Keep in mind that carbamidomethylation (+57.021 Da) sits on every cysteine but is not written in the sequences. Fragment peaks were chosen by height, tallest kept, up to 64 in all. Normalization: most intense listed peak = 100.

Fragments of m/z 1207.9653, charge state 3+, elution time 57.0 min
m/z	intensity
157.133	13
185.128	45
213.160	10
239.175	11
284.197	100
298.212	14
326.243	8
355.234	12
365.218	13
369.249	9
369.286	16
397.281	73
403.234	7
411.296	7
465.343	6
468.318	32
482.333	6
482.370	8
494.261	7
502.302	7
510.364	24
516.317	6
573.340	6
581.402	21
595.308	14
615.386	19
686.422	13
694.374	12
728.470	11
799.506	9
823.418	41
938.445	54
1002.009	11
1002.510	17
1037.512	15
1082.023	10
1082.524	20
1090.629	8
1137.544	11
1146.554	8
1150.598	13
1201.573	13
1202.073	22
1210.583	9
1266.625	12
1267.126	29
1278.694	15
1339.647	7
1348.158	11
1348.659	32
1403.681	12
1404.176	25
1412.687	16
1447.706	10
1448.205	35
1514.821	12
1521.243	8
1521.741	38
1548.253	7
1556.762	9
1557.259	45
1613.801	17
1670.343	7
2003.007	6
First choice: ALVLIAFAQYLQQCPFEDHVKLVN(deam)EVTEFAK
Conf.: 99%
Not ruled out: none
Mods: deamidation on N24; Elemental formula: C168H257N39O48S; Monoisotopic mass: 3620.8589 Da; Precursor mass error: +4.2 ppm; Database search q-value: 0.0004; Protein: Albumin (ALB, P02768); Species: Homo sapiens; Measured neutral mass: 3620.874 Da
Identified fragments:
ion	m/z
y(3)	365.218
y(4)	494.261
y(5)	595.308
y(6)	694.374
y(7)	823.418
y(8)	938.445
y(9)	1037.512
y(10)	1150.598
y(11)	1278.694
y(13)	1514.821
y(17)	2003.007
y(17)++	1002.009
y(18)++	1082.023
y(21)++	1266.625
y(22)++	1348.158
y(24)++	1447.706
y(25)++	1521.243
y(26)++	1556.762
b(2)	185.128
b(3)	284.197
b(4)	397.281
b(5)	510.364
b(6)	581.402
b(7)	728.470
b(8)	799.506
b(10)	1090.629
y(19)-NH3++	1137.544
y(20)-NH3++	1201.573
y(22)-NH3++	1339.647
y(23)-NH3++	1403.681
y(26)-NH3++	1548.253
a(2)	157.133
a(4)	369.286
a(5)	482.370
int(LV)	213.160
int(LIA)	298.212
int(LVL)	326.243
int(IAFA)	403.234
y(17)++ iso1	1002.510
y(18)++ iso1	1082.524
y(20)-NH3++ iso1	1202.073
y(21)++ iso1	1267.126
y(22)++ iso1	1348.659
y(23)-NH3++ iso1	1404.176

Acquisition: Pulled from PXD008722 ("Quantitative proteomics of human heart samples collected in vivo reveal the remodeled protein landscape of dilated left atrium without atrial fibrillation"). The sample comes from Homo sapiens. Conditions of this sample: material: right atrium biopsy; clinical group: mitral valve regurgitation; fraction: 6. The digestion used trypsin. Tandem mass spectra were obtained on Q Exactive by means of HCD fragmentation.